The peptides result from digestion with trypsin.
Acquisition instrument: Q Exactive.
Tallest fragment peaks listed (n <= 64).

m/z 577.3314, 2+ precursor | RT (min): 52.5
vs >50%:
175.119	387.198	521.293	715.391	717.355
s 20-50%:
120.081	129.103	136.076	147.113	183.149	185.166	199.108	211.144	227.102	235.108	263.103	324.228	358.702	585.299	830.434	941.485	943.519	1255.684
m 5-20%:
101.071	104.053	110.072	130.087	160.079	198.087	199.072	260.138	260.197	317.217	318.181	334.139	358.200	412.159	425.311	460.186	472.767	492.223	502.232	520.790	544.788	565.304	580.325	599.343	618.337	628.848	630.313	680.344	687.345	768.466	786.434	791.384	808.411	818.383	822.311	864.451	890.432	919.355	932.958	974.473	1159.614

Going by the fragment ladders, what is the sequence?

The neutral mass of the precursor (m/z 577.3314, 2+) is 1152.648 Da.

y ladder from the C-terminus, baseline water + proton = 19.018:
y1 175.119: +156.101 = R
y3 387.198: +212.079 = a mass that would fit D + P
y4 502.232: +115.034 = D
y5 630.313: +128.081 = K
y6 717.355: +87.042 = S
y7 830.434: +113.079 = L/I
y8 943.519: +113.085 = L/I
Subtracting the last y ion from MH+: 210.14 = a mass that would fit L/I + P

From the N-terminus, the b series, with one proton (1.007) as its origin:
b2 211.144: +210.137 = a mass that would fit L/I + P
b3 324.228: +113.084 = L/I

These singly charged ions give only part of the sequence: {210.137}LLSKD{212.079}R. Mass does not tell L from I, so L stands for either.

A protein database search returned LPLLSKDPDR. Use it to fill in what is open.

210.137 Da is LP, whose residues add up to 210.137.
212.079 Da is PD, whose residues add up to 212.080.
The peptide's calculated mass is 1152.650 Da.

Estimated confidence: firm
Fragment matches:
- y1, 175.12
- a2, 183.15
- b2, 211.14
- b3, 324.23
- y3, 387.20
- y4, 502.23
- y9++, 520.79
- y5, 630.31
- y6, 717.36
- y7, 830.43
- y8, 943.52